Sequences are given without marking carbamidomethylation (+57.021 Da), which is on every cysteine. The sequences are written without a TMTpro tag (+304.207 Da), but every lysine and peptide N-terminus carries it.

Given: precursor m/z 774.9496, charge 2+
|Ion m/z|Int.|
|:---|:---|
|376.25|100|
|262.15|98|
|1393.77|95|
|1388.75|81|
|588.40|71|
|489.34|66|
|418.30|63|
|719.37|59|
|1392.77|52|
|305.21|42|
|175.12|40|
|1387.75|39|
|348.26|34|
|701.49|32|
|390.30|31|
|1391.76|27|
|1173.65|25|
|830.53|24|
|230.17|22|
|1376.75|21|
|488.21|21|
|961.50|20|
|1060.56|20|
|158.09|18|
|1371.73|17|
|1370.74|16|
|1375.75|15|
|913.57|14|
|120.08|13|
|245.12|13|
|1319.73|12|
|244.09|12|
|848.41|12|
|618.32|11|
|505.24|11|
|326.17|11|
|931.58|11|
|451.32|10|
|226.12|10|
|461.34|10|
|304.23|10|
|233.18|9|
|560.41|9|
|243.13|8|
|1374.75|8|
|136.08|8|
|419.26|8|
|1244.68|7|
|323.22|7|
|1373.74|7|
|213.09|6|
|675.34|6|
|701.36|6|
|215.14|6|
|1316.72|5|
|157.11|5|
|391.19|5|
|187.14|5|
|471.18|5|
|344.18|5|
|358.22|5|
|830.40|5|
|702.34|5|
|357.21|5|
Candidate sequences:
#1 ALVLETLNESR | 0.99
Molecular formula: C61[13C]7H118N16[15N]2O22
Matched intensity: 57%
Bond coverage: 10 of 10
Protein match: RUS family member 1 (Rusf1, Q499P8)
Species: Rattus norvegicus
Order taken from the database: none
What each peak is: b1 at 376.25; y2 at 262.15; b3 at 588.40; b2 at 489.34; y6 at 719.37; tag ion at 305.21; y1 at 175.12; a1 at 348.26; b4 at 701.49; y10 at 1173.65; b5 at 830.53; y4-NH3 at 488.21; y8 at 961.50; y9 at 1060.56; y1-NH3 at 158.09; b6-H2O at 913.57; y2-NH3 at 245.12; int(NE) at 244.09; y7 at 848.41; y5 at 618.32; y4 at 505.24; int(LET-H2O) at 326.17; b6 at 931.58; a2 at 461.34; a3 at 560.41; int(LE) at 243.13; y6-H2O at 701.36; int(TL) at 215.14; y1-H2O at 157.11; y3 at 391.19; int(TL-CO) at 187.14; int(LET) at 344.18; y7-H2O at 830.40; y6-NH3 at 702.34

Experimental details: Material from Rattus norvegicus was analysed. The sample: material: whole brain. The digest was prepared with trypsin. Spectra were acquired by HCD fragmentation; the instrument was Orbitrap Fusion.